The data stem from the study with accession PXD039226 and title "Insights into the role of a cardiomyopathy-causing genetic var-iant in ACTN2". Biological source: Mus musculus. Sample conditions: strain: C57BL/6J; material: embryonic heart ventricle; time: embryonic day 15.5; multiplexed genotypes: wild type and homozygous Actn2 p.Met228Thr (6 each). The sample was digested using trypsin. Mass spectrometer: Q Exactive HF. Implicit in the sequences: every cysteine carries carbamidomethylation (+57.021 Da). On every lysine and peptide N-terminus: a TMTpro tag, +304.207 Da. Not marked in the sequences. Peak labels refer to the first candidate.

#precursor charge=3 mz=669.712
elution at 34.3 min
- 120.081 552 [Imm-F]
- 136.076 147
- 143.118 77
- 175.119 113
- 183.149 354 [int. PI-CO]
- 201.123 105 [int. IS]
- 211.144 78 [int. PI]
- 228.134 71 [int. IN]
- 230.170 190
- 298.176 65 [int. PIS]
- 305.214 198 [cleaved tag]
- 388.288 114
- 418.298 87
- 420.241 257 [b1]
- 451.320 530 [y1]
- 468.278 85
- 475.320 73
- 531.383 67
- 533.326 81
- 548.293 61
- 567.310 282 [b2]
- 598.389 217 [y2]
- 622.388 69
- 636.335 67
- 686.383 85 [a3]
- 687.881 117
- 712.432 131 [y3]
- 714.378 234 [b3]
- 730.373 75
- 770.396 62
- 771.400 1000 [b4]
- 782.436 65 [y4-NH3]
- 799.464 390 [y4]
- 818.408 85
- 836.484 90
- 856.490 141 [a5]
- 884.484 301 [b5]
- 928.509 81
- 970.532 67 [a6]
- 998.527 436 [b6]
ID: DFFGINPISNFK
Estimated probability: 99%
Formula: C83[13C]14H145N17[15N]4O24
Theoretical neutral mass: 2006.1122 Da
Intensity explained: 76%
Bonds covered: 10 of 11
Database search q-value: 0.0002
Protein match: Sarcalumenin (Srl, Q7TQ48)
Protein positions: 402-413
Species: Mus musculus
Measured neutral mass: 2006.114 Da